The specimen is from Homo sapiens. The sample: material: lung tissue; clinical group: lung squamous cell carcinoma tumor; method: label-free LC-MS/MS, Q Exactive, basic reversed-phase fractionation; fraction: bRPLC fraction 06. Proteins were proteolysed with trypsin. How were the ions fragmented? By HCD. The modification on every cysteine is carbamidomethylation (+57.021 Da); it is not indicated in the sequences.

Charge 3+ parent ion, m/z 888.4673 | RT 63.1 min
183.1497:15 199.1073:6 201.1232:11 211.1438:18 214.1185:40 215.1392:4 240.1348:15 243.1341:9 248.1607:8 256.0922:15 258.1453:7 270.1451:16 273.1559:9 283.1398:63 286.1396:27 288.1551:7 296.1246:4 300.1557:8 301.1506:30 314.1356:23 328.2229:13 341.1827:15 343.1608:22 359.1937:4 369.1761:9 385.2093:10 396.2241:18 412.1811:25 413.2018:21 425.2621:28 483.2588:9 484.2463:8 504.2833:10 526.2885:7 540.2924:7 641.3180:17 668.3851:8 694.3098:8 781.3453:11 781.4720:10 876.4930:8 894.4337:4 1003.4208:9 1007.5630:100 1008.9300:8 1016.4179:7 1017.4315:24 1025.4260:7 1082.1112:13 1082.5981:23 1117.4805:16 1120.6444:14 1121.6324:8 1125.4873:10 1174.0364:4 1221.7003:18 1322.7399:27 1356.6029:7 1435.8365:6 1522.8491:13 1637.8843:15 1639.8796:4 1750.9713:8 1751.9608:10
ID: (carb)-LEGSAPTDVLDSLTTIPELKDHLR (0.99)
Elemental formula: C115H191N31O41
Bonds covered: 14 of 23
Neutral mass: 2662.380 Da
Residues the ladder does not order: L1-E2, S4-V9, P17-E18, H22-R24
Explained peaks: [(258.1453, "a2"), (270.1451, "int. APT"), (286.1396, "b2"), (296.1246, "int. PTD-H2O"), (314.1356, "int. PTD"), (343.1608, "b3"), (412.1811, "b4-H2O"), (413.2018, "int. PTDV"), (425.2621, "y3"), (504.2833, "y8²⁺"), (526.2885, "int. PTDVL"), (540.2924, "y4"), (641.3180, "int. PTDVLD"), (668.3851, "y5"), (781.4720, "y6"), (1007.5630, "y8"), (1120.6444, "y9"), (1221.7003, "y10"), (1322.7399, "y11"), (1435.8365, "y12"), (1522.8491, "y13"), (1637.8843, "y14"), (1750.9713, "y15"), (1751.9608, "y15 isotope")]